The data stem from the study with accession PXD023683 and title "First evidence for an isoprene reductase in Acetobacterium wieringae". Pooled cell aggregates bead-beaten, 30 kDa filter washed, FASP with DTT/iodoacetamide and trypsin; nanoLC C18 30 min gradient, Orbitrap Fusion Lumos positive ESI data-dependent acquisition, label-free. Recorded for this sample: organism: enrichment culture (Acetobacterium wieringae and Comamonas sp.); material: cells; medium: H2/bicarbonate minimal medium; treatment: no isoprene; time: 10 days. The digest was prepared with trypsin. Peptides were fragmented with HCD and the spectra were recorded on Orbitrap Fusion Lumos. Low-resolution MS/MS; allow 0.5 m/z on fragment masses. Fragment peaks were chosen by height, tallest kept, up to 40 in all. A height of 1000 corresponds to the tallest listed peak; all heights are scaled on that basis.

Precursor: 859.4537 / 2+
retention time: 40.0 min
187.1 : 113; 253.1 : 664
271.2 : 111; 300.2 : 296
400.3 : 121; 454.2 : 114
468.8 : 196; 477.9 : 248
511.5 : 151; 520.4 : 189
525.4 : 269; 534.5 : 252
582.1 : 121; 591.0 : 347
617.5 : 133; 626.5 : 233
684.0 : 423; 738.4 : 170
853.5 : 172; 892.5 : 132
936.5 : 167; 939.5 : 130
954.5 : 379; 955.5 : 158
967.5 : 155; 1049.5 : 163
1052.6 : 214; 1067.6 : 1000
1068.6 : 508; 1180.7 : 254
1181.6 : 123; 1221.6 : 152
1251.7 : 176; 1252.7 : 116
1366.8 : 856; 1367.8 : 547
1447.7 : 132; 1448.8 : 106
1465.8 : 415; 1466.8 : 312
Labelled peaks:
m/z 253.1: y2
m/z 400.3: b4
m/z 477.9: b9²⁺
m/z 534.5: b10²⁺
m/z 591.0: b11²⁺
m/z 626.5: b12²⁺
m/z 684.0: b13²⁺
m/z 738.4: b7
m/z 853.5: b8
m/z 936.5: b9-H2O
m/z 954.5: b9
m/z 955.5: b9 M+1
m/z 1049.5: b10-H2O
m/z 1067.6: b10
m/z 1068.6: b10 M+1
m/z 1180.7: b11
m/z 1181.6: b11 M+1
m/z 1221.6: y11
m/z 1251.7: b12
m/z 1252.7: b12 M+1
m/z 1366.8: b13
m/z 1367.8: b13 M+1
m/z 1447.7: b14-H2O
m/z 1465.8: b14
m/z 1466.8: b14 M+1
Best candidate: KSPSPQLDTILADVYA
How sure: very high
Modifications: none
Molecular formula: C77H124N18O26
Precursor mass error: -0.3 ppm
Share of listed intensity explained: 77%
Backbone bonds with an ion: 10 of 15
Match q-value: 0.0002
Order not shown by the fragments: K1-S4, Q6-L7, Y15-A16